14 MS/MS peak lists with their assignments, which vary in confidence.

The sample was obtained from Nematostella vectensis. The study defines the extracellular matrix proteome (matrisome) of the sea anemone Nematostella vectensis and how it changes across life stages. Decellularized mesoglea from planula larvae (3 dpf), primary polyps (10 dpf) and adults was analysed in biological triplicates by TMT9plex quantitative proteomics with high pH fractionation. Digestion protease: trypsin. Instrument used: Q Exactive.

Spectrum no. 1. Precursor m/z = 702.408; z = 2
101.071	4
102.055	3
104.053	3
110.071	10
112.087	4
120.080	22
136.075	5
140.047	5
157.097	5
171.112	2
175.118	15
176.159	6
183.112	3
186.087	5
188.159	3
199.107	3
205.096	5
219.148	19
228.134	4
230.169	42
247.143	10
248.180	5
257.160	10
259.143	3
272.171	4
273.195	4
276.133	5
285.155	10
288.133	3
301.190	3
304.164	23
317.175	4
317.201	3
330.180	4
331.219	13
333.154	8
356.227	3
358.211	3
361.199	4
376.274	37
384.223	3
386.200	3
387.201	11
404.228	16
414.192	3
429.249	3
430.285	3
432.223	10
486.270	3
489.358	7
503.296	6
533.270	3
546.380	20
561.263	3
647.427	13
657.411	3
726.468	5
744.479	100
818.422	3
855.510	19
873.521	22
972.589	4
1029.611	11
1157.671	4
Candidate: VFGAGVEPTGLK(tmt) (very high)
Bond coverage: 10 of 11 | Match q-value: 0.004
Fragment ions: {"y1 +K(tmt)": 376.274, "y2 +L": 489.358, "y3 +G": 546.380, "y4 +T": 647.427, "y5 +P": 744.479, "y6 +E": 873.521, "y7 +V": 972.589, "y8 +G": 1029.611, "y10 +GA": 1157.671, "b2 +VF": 247.143, "b3 +G": 304.164, "b5 +AG": 432.223, "y5-H2O": 726.468, "y6-H2O": 855.510, "a2": 219.148, "a5": 404.228, "GV internal": 157.097, "GL internal": 171.112, "GAG internal": 186.087, "PT internal": 199.107, "FG internal": 205.096, "AGV internal": 228.134, "FGA internal": 276.133, "GAGV internal": 285.155, "FGAG internal": 333.154, "imm. E": 102.055, "imm. F": 120.080, "intact tag": 230.169}

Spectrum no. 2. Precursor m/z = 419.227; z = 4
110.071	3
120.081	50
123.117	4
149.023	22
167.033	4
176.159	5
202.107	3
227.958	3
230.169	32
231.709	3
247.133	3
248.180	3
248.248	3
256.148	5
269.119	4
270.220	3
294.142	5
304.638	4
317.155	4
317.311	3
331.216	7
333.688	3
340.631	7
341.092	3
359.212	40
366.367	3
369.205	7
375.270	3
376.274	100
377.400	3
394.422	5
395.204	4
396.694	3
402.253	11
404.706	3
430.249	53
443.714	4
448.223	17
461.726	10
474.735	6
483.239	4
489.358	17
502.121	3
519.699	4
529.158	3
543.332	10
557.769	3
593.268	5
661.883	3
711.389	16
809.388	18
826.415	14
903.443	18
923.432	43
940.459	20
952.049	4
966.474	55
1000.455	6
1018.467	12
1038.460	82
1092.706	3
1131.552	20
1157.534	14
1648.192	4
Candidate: (tmt)-EAILDNDFLK(tmt) plus a calcium ion in place of two protons (+37.947 Da), site not determined (high)
Fragment ions: {"y1 +K(tmt)": 376.274, "y2 +L": 489.358, "y6": 1018.467, "y7 +L": 1131.552, "b1 +(tmt)-E": 359.212, "b2 +A": 430.249, "b3 +I": 543.332, "b5 +LD(ca)": 809.388, "b6 +N": 923.432, "b7 +D": 1038.460, "y6-H2O": 1000.455, "y7-NH3++": 557.769, "a1": 331.216, "a2": 402.253, "imm. F": 120.081, "intact tag": 230.169}

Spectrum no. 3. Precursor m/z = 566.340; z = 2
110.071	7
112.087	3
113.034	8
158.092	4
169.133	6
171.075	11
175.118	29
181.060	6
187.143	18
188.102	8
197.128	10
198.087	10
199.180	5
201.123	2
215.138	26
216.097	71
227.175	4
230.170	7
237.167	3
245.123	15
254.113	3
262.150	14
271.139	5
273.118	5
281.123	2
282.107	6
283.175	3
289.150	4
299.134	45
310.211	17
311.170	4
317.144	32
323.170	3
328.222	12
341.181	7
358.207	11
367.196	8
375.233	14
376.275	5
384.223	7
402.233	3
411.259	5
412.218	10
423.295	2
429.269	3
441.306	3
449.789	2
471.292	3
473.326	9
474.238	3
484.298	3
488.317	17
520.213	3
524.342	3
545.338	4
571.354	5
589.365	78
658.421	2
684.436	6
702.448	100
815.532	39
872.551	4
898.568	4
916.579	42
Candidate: TNTLITLISR (very high)
Bond coverage: 8 of 9 | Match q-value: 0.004
Fragment ions: {"y1 +R": 175.118, "y2 +S": 262.150, "y3 +I": 375.233, "y4 +L": 488.317, "y5 +T": 589.365, "y6 +I": 702.448, "y7 +L": 815.532, "y8 +T": 916.579, "b2 +TN": 216.097, "b3 +T": 317.144, "y1-NH3": 158.092, "y2-NH3": 245.123, "y3-NH3": 358.207, "y4-NH3": 471.292, "y5-H2O": 571.354, "y6-H2O": 684.436, "y8-H2O": 898.568, "y8-H2O++": 449.789, "b2-H2O": 198.087, "b3-H2O": 299.134, "b4-H2O": 412.218, "a2": 188.102, "a3": 289.150, "TL-CO internal": 187.143, "TL-H2O internal": 197.128, "LI-CO internal": 199.180, "IS internal": 201.123, "TL internal": 215.138, "LI internal": 227.175, "TLI-H2O internal": 310.211, "TLI internal": 328.222, "TLIT internal": 429.269, "LITL internal": 441.306, "imm. R-NH3": 112.087}

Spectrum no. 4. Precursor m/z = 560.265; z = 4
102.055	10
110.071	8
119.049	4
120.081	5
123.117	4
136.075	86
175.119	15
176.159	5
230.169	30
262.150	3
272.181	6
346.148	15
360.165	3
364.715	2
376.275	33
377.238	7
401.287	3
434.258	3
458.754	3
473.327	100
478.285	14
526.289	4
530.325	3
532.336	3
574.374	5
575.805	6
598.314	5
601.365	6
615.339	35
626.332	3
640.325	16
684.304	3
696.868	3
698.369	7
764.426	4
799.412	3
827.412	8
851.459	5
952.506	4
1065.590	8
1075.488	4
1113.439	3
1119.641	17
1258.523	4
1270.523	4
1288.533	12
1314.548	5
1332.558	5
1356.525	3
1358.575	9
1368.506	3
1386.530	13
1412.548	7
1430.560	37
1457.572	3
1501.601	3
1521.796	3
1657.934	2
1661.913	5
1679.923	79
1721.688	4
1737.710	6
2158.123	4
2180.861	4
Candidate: (tmt)-FTYGEYESADAYTPK(tmt) with a potassium ion in place of a proton (+37.956 Da); the site is not settled (high)
Fragment ions: {"y1 +K(tmt)": 376.275, "y2 +P": 473.327, "y3 +T": 574.374, "b1 +(tmt)-F": 377.238, "b2 +T": 478.285, "b4 +YG": 698.369, "b5 +E": 827.412, "b10": 1430.560, "b11 +A": 1501.601, "b10-H2O": 1412.548, "a5": 799.412, "imm. E": 102.055, "imm. F": 120.081, "imm. Y": 136.075, "intact tag": 230.169}

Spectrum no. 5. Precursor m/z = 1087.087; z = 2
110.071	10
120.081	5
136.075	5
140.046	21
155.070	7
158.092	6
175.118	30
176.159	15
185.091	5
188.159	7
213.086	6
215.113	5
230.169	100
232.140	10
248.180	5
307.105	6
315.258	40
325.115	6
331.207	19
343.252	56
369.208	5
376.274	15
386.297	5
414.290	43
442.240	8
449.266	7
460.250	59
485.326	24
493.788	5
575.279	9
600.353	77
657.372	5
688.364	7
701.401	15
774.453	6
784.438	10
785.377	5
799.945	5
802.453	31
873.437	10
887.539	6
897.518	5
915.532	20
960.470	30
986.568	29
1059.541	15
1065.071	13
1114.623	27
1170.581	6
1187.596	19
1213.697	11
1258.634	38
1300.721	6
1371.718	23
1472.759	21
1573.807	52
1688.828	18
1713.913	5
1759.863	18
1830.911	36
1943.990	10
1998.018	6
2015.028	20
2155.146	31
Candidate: (tmt)-IAADTTLAQVSANIDQ(deam)VGR (very high)
Bond coverage: 17 of 18 | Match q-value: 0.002
Fragment ions: {"y1 +R": 175.118, "y2 +G": 232.140, "y3 +V": 331.207, "y4 +Q(deam)": 460.250, "y5 +D": 575.279, "y6 +I": 688.364, "y8 +AN": 873.437, "y9 +S": 960.470, "y10 +V": 1059.541, "y11 +Q": 1187.596, "y12 +A": 1258.634, "y13 +L": 1371.718, "y14 +T": 1472.759, "y15 +T": 1573.807, "y16 +D": 1688.828, "y17 +A": 1759.863, "y18 +A": 1830.911, "b1 +(tmt)-I": 343.252, "b2 +A": 414.290, "b3 +A": 485.326, "b4 +D": 600.353, "b5 +T": 701.401, "b6 +T": 802.453, "b7 +L": 915.532, "b8 +A": 986.568, "b9 +Q": 1114.623, "b10 +V": 1213.697, "b11 +S": 1300.721, "b15": 1713.913, "y1-NH3": 158.092, "y2-NH3": 215.113, "y4-H2O": 442.240, "y7-NH3": 785.377, "y11-NH3": 1170.581, "b6-H2O": 784.438, "b7-H2O": 897.518, "a1": 315.258, "a2": 386.297, "a6": 774.453, "a7": 887.539, "intact tag": 230.169}

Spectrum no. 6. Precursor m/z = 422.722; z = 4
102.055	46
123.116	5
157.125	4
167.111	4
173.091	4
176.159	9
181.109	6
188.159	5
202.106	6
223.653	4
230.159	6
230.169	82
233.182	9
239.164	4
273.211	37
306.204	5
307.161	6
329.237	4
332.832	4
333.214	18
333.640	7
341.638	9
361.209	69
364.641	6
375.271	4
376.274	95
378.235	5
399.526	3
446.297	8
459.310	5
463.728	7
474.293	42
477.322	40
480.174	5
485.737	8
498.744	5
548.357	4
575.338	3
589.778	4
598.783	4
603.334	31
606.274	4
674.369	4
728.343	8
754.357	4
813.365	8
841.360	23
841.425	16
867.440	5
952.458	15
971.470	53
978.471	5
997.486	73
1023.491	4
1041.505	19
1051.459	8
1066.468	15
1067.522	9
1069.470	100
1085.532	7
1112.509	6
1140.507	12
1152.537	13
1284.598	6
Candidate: (tmt)-MIEAELDAATK(tmt) with a calcium ion in place of two protons (+37.947 Da); the site is not settled (high)
Fragment ions: {"y1 +K(tmt)": 376.274, "y2 +T": 477.322, "y2++": 239.164, "y3 +A": 548.357, "y8": 1085.532, "b1 +(tmt)-M": 361.209, "b2 +I": 474.293, "b3 +E": 603.334, "b4 +A": 674.369, "b7 +ELD(ca)": 1069.470, "b8 +A": 1140.507, "y2-H2O": 459.310, "y2-H2O++": 230.159, "y5-H2O": 754.357, "y6-H2O": 867.440, "y7-H2O++": 498.744, "y8-H2O": 1067.522, "y9-H2O++": 598.783, "b7-H2O": 1051.459, "a1": 333.214, "a2": 446.297, "a3": 575.338, "a8": 1112.509, "AT internal": 173.091, "imm. E": 102.055, "intact tag": 230.169}

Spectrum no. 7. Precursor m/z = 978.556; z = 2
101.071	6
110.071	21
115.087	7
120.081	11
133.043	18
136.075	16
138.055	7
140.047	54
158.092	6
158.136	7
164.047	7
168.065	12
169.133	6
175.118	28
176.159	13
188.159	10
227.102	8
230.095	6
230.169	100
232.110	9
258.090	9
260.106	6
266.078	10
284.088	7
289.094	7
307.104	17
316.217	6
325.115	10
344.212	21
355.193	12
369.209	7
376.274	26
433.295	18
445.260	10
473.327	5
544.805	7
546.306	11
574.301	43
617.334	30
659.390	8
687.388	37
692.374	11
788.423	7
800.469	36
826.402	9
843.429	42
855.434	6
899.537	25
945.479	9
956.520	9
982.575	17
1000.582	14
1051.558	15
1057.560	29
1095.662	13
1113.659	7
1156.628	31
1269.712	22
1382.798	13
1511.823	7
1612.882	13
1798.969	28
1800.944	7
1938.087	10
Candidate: (tmt)-NTELLVTIPEGVAQSR (very high)
Bond coverage: 10 of 15 | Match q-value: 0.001
Fragment ions: {"y1 +R": 175.118, "y6": 617.334, "y8 +PE": 843.429, "y9 +I": 956.520, "y10 +T": 1057.560, "y11 +V": 1156.628, "y12 +L": 1269.712, "y13 +L": 1382.798, "y15 +TE": 1612.882, "b1 +(tmt)-N": 344.212, "b2 +T": 445.260, "b3 +E": 574.301, "b4 +L": 687.388, "b5 +L": 800.469, "b6 +V": 899.537, "b7 +T": 1000.582, "b8 +I": 1113.659, "y1-NH3": 158.092, "y8-NH3": 826.402, "b7-H2O": 982.575, "b8-H2O": 1095.662, "a1": 316.217, "a3": 546.306, "a4": 659.390, "PE internal": 227.102, "imm. Q": 101.071, "intact tag": 230.169}

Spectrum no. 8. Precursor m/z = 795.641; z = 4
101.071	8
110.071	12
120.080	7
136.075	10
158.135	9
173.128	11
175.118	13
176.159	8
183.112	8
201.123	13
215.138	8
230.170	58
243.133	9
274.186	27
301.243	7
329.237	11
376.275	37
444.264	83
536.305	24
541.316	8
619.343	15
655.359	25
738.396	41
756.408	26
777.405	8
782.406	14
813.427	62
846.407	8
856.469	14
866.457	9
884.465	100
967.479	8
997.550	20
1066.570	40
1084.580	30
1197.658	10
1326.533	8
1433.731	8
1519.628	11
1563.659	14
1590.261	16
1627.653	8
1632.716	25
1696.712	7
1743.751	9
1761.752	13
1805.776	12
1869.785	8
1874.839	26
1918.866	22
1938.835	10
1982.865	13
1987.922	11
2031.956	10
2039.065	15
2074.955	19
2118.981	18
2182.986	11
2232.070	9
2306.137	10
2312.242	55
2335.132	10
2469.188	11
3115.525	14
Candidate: (tmt)-VDPNTGALSIIEITAEEQGQYM(ox)C(cam)K(tmt) and a potassium ion in place of a proton (+37.956 Da), position not fixed by the fragments (high)
Fragment ions: {"y1 +K(tmt)": 376.275, "y2 +C(cam)": 536.305, "y4 +YM(ox)": 846.407, "y11": 1627.653, "y13 +EI": 1869.785, "y14 +I": 1982.865, "y16 +SI": 2182.986, "b1 +(tmt)-V": 329.237, "b2 +D": 444.264, "b3 +P": 541.316, "b4 +N": 655.359, "b5 +T": 756.408, "b6 +G": 813.427, "b7 +A": 884.465, "b8 +L": 997.550, "b9 +S": 1084.580, "b10 +I": 1197.658, "y3-CH4SO": 619.343, "y4-CH4SO": 782.406, "y6-CH4SO": 967.479, "y11-CH4SO": 1563.659, "y14-CH4SO": 1918.866, "y15-CH4SO": 2031.956, "y16-CH4SO": 2118.981, "y17-CH4SO": 2232.070, "b5-H2O": 738.396, "b7-H2O": 866.457, "b9-H2O": 1066.570, "a1": 301.243, "a7": 856.469, "precursor++": 1590.261, "LS-CO internal": 173.128, "LS-H2O internal": 183.112, "LS internal": 201.123, "IT internal": 215.138, "IE internal": 243.133, "imm. Q": 101.071, "imm. Y": 136.075, "intact tag": 230.170}

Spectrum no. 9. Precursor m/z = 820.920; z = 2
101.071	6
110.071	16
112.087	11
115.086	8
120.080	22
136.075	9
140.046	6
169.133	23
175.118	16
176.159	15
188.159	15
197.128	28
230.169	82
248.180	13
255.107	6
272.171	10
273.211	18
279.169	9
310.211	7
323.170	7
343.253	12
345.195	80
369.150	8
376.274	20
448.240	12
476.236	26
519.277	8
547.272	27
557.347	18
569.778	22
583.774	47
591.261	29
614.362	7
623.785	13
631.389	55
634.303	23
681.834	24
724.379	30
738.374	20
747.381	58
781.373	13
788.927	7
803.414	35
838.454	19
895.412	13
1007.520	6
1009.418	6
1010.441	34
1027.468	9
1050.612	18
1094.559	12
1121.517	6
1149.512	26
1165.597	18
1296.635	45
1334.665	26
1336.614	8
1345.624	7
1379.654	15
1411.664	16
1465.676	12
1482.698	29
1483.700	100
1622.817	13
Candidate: (tmt)-DMASFNDRPVIF (very high)
Bond coverage: 10 of 11 | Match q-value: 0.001
Fragment ions: {"y2 +IF": 279.169, "y5 +RPV": 631.389, "y8 +FND": 1007.520, "y9 +S": 1094.559, "y10 +A": 1165.597, "y11 +M": 1296.635, "b1 +(tmt)-D": 345.195, "b2 +M": 476.236, "b3 +A": 547.272, "b4 +S": 634.303, "b5 +F": 781.373, "b6 +N": 895.412, "b7 +D": 1010.441, "b8++ +R": 583.774, "b10++ +PV": 681.834, "b11++ +I": 738.374, "y5-NH3": 614.362, "b8-NH3": 1149.512, "b9-NH3++": 623.785, "b10-NH3": 1345.624, "a2": 448.240, "a3": 519.277, "PV-CO internal": 169.133, "PV internal": 197.128, "PVI internal": 310.211, "imm. R-NH3": 112.087, "imm. F": 120.080, "intact tag": 230.169}

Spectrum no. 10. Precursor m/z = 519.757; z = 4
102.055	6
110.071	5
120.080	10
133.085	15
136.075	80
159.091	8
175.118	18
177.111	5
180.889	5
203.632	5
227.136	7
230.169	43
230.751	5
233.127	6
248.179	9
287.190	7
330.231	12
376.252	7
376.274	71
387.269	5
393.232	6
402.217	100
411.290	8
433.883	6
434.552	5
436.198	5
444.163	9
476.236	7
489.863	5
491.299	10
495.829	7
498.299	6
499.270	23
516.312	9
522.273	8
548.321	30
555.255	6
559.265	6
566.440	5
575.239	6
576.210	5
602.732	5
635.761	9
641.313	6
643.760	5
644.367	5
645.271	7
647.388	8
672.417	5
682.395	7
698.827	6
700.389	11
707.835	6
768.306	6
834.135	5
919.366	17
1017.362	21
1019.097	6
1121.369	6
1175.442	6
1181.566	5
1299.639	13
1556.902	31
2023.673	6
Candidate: (tmt)-GDPYDSDWLIVGDK(tmt) and a potassium ion in place of a proton (+37.956 Da), position not fixed by the fragments (high)
Fragment ions: {"y1 +K(tmt)": 376.274, "y2 +D": 491.299, "y3 +G": 548.321, "y4 +V": 647.388, "y9": 1299.639, "y10++ +D": 707.835, "b1 +(tmt)-G": 287.190, "b2 +D": 402.217, "b3 +P": 499.270, "b7": 1017.362, "y10-H2O++": 698.827, "imm. Y": 136.075, "imm. W": 159.091, "intact tag": 230.169}

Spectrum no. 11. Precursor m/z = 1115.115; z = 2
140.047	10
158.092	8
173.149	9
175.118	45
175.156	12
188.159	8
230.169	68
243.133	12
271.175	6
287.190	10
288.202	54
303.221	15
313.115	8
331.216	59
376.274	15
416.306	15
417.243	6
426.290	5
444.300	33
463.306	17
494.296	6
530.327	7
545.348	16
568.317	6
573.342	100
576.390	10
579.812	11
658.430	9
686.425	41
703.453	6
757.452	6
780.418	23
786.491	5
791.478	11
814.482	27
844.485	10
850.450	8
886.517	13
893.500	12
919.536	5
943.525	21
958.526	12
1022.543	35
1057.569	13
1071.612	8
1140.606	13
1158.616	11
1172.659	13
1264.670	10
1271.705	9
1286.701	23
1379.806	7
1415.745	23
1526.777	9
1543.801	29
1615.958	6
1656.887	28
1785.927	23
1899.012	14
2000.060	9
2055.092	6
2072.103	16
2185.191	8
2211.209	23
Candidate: (tmt)-TIEIQENTLNSNLLEIR (very high)
Bond coverage: 15 of 16 | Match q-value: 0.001
Fragment ions: {"y1 +R": 175.118, "y2 +I": 288.202, "y3 +E": 417.243, "y4 +L": 530.327, "y6 +NL": 757.452, "y7 +S": 844.485, "y8 +N": 958.526, "y9 +L": 1071.612, "y10 +T": 1172.659, "y11 +N": 1286.701, "y12 +E": 1415.745, "y13 +Q": 1543.801, "y14 +I": 1656.887, "y15 +E": 1785.927, "y16 +I": 1899.012, "b1 +(tmt)-T": 331.216, "b2 +I": 444.300, "b3 +E": 573.342, "b4 +I": 686.425, "b5 +Q": 814.482, "b6 +E": 943.525, "b7 +N": 1057.569, "b8 +T": 1158.616, "b9 +L": 1271.705, "b16": 2055.092, "y1-NH3": 158.092, "y2-NH3": 271.175, "y13-NH3": 1526.777, "b2-H2O": 426.290, "b8-H2O": 1140.606, "a1": 303.221, "a2": 416.306, "a3": 545.348, "a4": 658.430, "a5": 786.491, "IE internal": 243.133, "intact tag": 230.169}

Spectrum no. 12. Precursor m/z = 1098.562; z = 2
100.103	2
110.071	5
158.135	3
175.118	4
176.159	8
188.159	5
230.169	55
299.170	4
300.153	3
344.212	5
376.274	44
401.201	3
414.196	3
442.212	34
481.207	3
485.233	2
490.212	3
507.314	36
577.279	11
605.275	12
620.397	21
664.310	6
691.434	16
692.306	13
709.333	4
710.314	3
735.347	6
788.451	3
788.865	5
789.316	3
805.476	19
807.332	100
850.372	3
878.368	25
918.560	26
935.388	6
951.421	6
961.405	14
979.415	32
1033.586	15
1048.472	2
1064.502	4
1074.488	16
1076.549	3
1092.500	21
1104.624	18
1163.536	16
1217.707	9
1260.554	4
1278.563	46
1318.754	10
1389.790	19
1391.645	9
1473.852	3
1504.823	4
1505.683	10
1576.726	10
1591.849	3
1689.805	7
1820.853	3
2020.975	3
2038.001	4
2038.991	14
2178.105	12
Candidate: (tmt)-D(-h2o)DYSDATLADINALMK(tmt) (low) / (tmt)-DD(-h2o)YSDATLADINALMK(tmt) (low)
Same sequence; the site is what is uncertain.
Fragment ions for the first candidate: {"y1 +K(tmt)": 376.274, "y2 +M": 507.314, "y3 +L": 620.397, "y4 +A": 691.434, "y5 +N": 805.476, "y6 +I": 918.560, "y7 +D": 1033.586, "y8 +A": 1104.624, "y9 +L": 1217.707, "y10 +T": 1318.754, "y11 +A": 1389.790, "y12 +D": 1504.823, "y13 +S": 1591.849, "b2 +(tmt)-D(-h2o)D": 442.212, "b3 +Y": 605.275, "b4 +S": 692.306, "b5 +D": 807.332, "b6 +A": 878.368, "b7 +T": 979.415, "b8 +L": 1092.500, "b9 +A": 1163.536, "b10 +D": 1278.563, "b11 +I": 1391.645, "b12 +N": 1505.683, "b13 +A": 1576.726, "b14 +L": 1689.805, "b15 +M": 1820.853, "y5-NH3": 788.451, "b5-H2O": 789.316, "b7-H2O": 961.405, "b8-H2O": 1074.488, "b10-H2O": 1260.554, "a3": 577.279, "a4": 664.310, "a6": 850.372, "a7": 951.421, "a8": 1064.502, "INA internal": 299.170, "LAD internal": 300.153, "DATL internal": 401.201, "ADIN internal": 414.196, "intact tag": 230.169}

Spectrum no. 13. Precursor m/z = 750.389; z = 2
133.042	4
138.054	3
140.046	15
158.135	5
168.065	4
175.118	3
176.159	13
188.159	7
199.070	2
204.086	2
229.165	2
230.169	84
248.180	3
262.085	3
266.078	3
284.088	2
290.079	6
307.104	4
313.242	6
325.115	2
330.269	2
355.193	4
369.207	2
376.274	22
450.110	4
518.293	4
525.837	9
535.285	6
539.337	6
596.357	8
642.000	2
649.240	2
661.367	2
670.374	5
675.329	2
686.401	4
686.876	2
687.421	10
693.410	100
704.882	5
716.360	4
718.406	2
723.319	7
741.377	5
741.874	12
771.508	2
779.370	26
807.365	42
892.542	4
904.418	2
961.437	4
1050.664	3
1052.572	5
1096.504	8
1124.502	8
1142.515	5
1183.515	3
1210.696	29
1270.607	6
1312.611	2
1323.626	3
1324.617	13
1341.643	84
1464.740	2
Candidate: C(cam)EC(cam)K(tmt)PGYK(tmt) (very high)
Bond coverage: 7 of 7 | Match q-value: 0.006
Fragment ions: {"y1 +K(tmt)": 376.274, "y2 +Y": 539.337, "y3 +G": 596.357, "y4 +P": 693.410, "y5 +K(tmt)": 1050.664, "y5++": 525.837, "y6 +C(cam)": 1210.696, "y7++ +E": 670.374, "b2 +C(cam)E": 290.079, "b3 +C(cam)": 450.110, "b4 +K(tmt)": 807.365, "b5 +P": 904.418, "b6 +G": 961.437, "b7 +Y": 1124.502, "y7-H2O++": 661.367, "a1": 133.042, "a2": 262.085, "a4": 779.370, "a7": 1096.504, "precursor-H2O++": 741.377, "precursor-NH3++": 741.874, "C(cam)K(tmt) internal": 518.293, "intact tag": 230.169}

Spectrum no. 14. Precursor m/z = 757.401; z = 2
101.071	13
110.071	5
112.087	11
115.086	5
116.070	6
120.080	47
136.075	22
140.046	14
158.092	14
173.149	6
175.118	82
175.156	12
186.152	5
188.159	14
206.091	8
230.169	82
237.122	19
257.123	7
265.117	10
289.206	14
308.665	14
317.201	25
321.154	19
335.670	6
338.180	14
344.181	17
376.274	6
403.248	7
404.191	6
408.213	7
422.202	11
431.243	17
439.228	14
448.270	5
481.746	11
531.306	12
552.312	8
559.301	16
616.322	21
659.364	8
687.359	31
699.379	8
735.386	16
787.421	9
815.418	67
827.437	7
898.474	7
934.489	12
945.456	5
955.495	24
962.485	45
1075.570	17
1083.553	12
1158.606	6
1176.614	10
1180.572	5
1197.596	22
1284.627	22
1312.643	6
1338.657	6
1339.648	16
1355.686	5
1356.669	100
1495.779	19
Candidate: (tmt)-SNQGAQFITYR (very high)
Bond coverage: 10 of 10 | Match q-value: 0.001
Fragment ions: {"y1 +R": 175.118, "y2 +Y": 338.180, "y3 +T": 439.228, "y4 +I": 552.312, "y5 +F": 699.379, "y6 +Q": 827.437, "y7 +A": 898.474, "y8 +G": 955.495, "y9 +Q": 1083.553, "y10 +N": 1197.596, "b1 +(tmt)-S": 317.201, "b2 +N": 431.243, "b3 +Q": 559.301, "b4 +G": 616.322, "b5 +A": 687.359, "b6 +Q": 815.418, "b7 +F": 962.485, "b8 +I": 1075.570, "b9 +T": 1176.614, "y1-NH3": 158.092, "y2-NH3": 321.154, "y3-NH3": 422.202, "y10-NH3": 1180.572, "b7-NH3": 945.456, "b9-H2O": 1158.606, "a1": 289.206, "a2": 403.248, "a3": 531.306, "a5": 659.364, "a6": 787.421, "a7": 934.489, "TY-CO internal": 237.122, "QGA internal": 257.123, "TY internal": 265.117, "GAQF internal": 404.191, "imm. Q": 101.071, "imm. R-NH3": 112.087, "imm. F": 120.080, "imm. Y": 136.075, "intact tag": 230.169}